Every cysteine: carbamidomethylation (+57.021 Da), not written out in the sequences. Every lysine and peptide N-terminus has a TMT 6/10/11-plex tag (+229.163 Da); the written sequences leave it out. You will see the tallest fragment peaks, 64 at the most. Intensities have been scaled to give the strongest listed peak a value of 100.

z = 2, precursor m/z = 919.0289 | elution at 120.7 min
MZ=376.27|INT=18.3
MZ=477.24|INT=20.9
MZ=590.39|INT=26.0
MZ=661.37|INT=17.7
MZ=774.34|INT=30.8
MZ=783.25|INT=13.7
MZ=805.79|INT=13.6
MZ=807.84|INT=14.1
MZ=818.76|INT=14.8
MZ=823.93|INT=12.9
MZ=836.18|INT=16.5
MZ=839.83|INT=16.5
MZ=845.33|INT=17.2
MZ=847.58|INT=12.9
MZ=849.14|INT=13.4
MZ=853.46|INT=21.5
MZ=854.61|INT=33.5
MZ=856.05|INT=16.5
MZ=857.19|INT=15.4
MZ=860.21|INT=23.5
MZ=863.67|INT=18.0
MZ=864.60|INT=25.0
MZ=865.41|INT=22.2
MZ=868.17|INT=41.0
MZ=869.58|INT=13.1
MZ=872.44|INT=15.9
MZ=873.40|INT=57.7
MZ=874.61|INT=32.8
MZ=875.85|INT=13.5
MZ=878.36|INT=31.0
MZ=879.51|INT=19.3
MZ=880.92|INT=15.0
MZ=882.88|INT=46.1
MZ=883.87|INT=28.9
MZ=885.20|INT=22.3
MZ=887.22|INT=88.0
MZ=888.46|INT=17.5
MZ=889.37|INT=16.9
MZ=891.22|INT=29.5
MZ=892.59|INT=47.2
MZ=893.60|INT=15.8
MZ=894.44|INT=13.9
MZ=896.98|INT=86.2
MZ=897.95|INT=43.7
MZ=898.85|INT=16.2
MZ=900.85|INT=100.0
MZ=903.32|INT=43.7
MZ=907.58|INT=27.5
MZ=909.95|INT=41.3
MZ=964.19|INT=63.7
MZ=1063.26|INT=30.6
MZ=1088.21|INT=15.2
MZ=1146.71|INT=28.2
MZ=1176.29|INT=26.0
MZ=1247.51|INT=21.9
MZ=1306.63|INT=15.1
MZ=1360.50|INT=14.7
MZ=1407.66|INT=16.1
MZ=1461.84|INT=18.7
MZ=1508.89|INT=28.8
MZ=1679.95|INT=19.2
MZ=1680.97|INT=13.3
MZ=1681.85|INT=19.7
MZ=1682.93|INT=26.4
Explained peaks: y1 (376.27); y2 (477.24); y3 (590.39); y4 (661.37); y5 (774.34); b6 (849.14); y6 (873.40); parent-H2O^2 (909.95); b7 (964.19); b8 (1063.26); y9 (1146.71); b9 (1176.29); b10 (1247.51); y10 (1306.63); b11 (1360.50); y11 (1407.66); y12 (1508.89)
Proposed peptides:
1) VTTCGTDVIALTK, secure, 99%
Monoisotopic mass: 1836.0432 Da
Precursor error: +0.0 ppm
Intensity explained: 27%
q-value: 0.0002
Source protein: BLOC-1-related complex subunit 7 (BORCS7, Q96B45)
Organism: Homo sapiens
Neutral mass: 1836.043 Da
Residues whose order the peaks leave open: G5-T6

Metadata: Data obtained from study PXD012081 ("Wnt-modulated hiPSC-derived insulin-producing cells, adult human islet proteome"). The sample is from Homo sapiens. Sample conditions: run type: fraction series; material: hiPSC-derived pancreatic endocrine cells and adult pancreatic islets (mixed in TMT pool); extract: basic pH reversed-phase peptide fraction. The protein sample was treated with trypsin for digestion. Recorded with CID fragmentation (instrument: Orbitrap Fusion). The fragment scans are low resolution (about ±0.5 m/z).